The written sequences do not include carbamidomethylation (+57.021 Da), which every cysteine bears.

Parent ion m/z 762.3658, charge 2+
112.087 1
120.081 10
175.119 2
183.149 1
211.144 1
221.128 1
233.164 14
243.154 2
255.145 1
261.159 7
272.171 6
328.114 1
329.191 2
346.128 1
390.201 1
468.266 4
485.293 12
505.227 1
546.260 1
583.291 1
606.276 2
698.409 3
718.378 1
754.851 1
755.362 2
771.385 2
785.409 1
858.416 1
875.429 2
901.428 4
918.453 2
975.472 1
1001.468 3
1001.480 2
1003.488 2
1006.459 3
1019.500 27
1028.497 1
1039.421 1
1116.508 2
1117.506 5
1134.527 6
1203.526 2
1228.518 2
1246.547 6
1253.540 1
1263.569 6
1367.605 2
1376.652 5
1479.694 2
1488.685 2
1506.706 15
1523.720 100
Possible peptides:
#1 FLEDTFGNDGRPR (very strong)
PTMs: none; Molecular formula: C66H98N20O22; Theoretical neutral mass: 1522.7165 Da; Precursor mass error: +0.4 ppm; Order not shown by the fragments: G7-D9, G10-R11
Labelled peaks:
175.119  y1
272.171  y2
485.293  y4
771.385  y7
918.453  y8
1019.500  y9
1134.527  y10
1263.569  y11
1376.652  y12
261.159  b2
390.201  b3
505.227  b4
606.276  b5
255.145  y2-NH3
468.266  y4-NH3
583.291  y5-NH3
901.428  y8-NH3
1001.480  y9-H2O
1116.508  y10-H2O
1117.506  y10-NH3
1246.547  y11-NH3
233.164  a2
1523.720  p
112.087  R-NH3 immonium
120.081  F immonium

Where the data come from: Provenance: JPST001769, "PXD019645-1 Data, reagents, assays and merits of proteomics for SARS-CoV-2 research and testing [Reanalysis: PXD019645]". Digestion of the proteins employed trypsin. The peptides were measured on Orbitrap Fusion Lumos.